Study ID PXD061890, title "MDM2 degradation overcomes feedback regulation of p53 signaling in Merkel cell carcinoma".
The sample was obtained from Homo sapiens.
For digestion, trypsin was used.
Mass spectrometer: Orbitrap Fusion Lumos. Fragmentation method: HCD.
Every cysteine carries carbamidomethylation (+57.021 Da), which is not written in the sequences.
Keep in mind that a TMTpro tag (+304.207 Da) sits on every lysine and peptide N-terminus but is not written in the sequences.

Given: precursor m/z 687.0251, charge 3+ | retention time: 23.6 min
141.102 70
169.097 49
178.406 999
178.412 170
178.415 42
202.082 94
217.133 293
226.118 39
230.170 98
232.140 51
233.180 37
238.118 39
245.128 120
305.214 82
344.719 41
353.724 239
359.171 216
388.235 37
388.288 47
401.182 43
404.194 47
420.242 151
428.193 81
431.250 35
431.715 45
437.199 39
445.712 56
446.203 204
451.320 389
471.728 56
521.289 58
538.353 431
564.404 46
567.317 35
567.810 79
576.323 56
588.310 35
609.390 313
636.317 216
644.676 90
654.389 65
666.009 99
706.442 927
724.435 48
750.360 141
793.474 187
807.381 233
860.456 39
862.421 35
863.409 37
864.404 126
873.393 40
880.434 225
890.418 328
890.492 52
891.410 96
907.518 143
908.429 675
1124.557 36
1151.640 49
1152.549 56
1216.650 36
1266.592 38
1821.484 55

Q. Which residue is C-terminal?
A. K, lysine.

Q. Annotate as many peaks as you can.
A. internal-PA-CO (141.102), internal-PA (169.097), internal-NS (202.082), internal-PF-CO (217.133), internal-PF (245.128), whole tag (305.214), y(4)-H2O 2+ (344.719), y(4) 2+ (353.724), internal-PFN (359.171), y(5)-H2O 2+ (388.235), b(1) (420.242), internal-PFNS (446.203), y(1) (451.320), b(2) (521.289), y(2) (538.353), y(8)-H2O 2+ (567.317), y(8)-NH3 2+ (567.810), y(8) 2+ (576.323), y(3) (609.390), b(3) (636.317), y(4) (706.442), b(4) (750.360), y(5) (793.474), b(5) (807.381), a(6) (880.434), b(6)-H2O (890.418), y(6)-NH3 (890.492), b(6)-NH3 (891.410), y(6) (907.518), b(6) (908.429), a(8) (1124.557), y(8) (1151.640), b(8) (1152.549), b(9) (1266.592)

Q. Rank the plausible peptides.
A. DTDNGTPFNSPASK [99%]

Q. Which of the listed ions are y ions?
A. y1, y2, y3, y4, y5, y6 and y8.